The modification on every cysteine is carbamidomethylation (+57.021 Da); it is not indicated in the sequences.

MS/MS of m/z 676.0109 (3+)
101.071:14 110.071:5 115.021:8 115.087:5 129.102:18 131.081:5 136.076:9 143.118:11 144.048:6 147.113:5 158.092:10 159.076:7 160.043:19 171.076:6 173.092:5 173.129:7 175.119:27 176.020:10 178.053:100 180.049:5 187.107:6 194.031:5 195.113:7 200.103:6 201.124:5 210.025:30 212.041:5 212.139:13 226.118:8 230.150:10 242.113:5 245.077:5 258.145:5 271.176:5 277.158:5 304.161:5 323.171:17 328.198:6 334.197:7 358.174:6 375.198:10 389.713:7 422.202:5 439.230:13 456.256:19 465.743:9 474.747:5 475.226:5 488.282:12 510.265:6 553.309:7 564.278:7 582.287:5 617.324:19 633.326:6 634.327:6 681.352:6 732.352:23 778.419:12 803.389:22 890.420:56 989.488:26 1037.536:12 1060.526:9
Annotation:
y1 +R: 175.119
y2 +E: 304.161
y3 +A: 375.198
y4 +I: 488.282
y5 +E: 617.324
y6 +D: 732.352
y7 +A: 803.389
y8 +S: 890.420
y9 +V: 989.488
y10 +A: 1060.526
b3 +KAQ: 328.198
b4 +Q: 456.256
b5 +P: 553.309
b5^2: 277.158
b7 +PQ: 778.419
b7^2: 389.713
b10 +STA: 1037.536
y1-17: 158.092
y3-17: 358.174
b4-17: 439.230
b9-18^2: 474.747
b10-18^2: 510.265
int SA-28: 131.081
int SA: 159.076
int TA: 173.092
int VS: 187.107
int PP: 195.113
int AQ: 200.103
int QP: 226.118
int DE: 245.077
int AVS: 258.145
int QPP: 323.171
int PPQSTA: 582.287
imm(Q): 101.071
Best candidate: KAQQPPQSTAVSADEIAER (prob. 0.99)
Chemical formula: C84H140N26O32
Calculated mass: 2025.0127 Da
Precursor error: -0.9 ppm

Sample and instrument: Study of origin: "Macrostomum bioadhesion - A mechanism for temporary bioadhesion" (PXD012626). The biological source of the sample is Macrostomum lignano. Sample details: strain: DV1; material: adhesive footprints. Proteins were cut into peptides with trypsin. Instrument: Q Exactive, HCD.